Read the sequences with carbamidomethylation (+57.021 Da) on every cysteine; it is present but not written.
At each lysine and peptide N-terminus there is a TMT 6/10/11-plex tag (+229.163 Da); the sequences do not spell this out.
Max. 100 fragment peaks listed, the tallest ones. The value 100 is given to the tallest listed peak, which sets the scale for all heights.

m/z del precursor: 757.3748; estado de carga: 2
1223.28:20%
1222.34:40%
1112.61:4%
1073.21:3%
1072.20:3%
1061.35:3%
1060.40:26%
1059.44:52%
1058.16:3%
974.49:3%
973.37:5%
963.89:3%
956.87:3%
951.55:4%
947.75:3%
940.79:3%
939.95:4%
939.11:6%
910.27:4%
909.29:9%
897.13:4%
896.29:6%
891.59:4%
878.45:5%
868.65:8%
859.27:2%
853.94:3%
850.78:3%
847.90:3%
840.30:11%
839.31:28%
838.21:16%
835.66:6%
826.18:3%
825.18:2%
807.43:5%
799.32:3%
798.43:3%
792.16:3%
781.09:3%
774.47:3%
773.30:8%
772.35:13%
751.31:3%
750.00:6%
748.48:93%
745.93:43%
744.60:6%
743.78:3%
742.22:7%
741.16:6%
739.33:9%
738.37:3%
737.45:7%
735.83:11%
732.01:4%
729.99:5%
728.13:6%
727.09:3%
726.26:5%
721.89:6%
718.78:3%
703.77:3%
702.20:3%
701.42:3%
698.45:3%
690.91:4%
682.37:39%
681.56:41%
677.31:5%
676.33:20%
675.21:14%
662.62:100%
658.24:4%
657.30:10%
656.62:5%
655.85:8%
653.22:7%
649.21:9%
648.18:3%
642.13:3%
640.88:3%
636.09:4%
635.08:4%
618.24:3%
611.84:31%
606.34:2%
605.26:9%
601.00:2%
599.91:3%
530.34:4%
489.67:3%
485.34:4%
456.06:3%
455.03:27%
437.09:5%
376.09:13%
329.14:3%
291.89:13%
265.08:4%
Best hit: VLYAYGYYTGD (0.99)
Matched intensity: 42%
Organism: Mus musculus
Observed mass: 1512.735 Da
Order taken from the database: L2-Y3, T9-D11
What each peak is: 748.48: p-H2O++, 1059.44: b7, 1222.34: b8, 839.31: b5, 455.03: y4, 1060.40: b7 M+1, 1223.28: b8 M+1, 676.33: b4, 838.21: y7, 675.21: y6, 291.89: y3, 840.30: b5 M+1, 605.26: b3, 909.29: y8, 896.29: b6, 878.45: b6-H2O, 677.31: b4 M+1, 437.09: y4-H2O, 910.27: y8 M+1, 897.13: b6 M+1, 456.06: y4 M+1, 329.14: b1, 606.34: b3 M+1

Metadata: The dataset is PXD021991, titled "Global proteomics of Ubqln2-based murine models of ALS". Species listed for the study: Homo sapiens and Mus musculus. Experimental condition: material: hippocampus; tmt channels: Ubqln2 knockout and wild type littermates mixed; method: TMT10-plex SPS-MS3, Orbitrap Fusion; fraction: 6. Proteolysis: trypsin. Peptides were fragmented with CID. Fragments were measured at unit resolution, so match them within 0.5 m/z.